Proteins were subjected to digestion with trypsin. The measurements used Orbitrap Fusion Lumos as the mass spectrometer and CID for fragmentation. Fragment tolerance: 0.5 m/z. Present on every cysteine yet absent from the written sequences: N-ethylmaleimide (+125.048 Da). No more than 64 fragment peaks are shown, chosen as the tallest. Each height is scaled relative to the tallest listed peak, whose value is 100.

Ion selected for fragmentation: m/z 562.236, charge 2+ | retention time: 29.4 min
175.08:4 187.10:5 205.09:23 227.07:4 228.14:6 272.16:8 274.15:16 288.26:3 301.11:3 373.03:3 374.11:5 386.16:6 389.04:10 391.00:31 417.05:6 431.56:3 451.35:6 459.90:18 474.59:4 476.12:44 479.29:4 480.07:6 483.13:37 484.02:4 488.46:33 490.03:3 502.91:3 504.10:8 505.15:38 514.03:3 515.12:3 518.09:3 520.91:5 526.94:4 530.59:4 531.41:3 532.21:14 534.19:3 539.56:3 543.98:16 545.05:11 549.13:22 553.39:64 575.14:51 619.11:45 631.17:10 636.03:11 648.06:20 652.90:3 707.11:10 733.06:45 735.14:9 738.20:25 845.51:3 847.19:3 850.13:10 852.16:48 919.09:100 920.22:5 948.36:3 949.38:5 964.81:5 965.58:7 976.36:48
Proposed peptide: RMEAMNWGE
P(correct): 0.99
Modifications: none | Calculated mass: 1122.4586 Da | Matched intensity: 45% | Bond coverage: 6 of 8 | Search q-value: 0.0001 | Precursor neutral mass: 1122.457 Da
Peak assignments: 919.09: b7; 553.39: prec-H2O++; 976.36: b8; 619.11: b5; 733.06: b6; 505.15: y4; 391.00: y3; 205.09: y2; 636.03: y5; 389.04: a3; 707.11: y6; 417.05: b3; 920.22: b7 isotope; 373.03: y3-H2O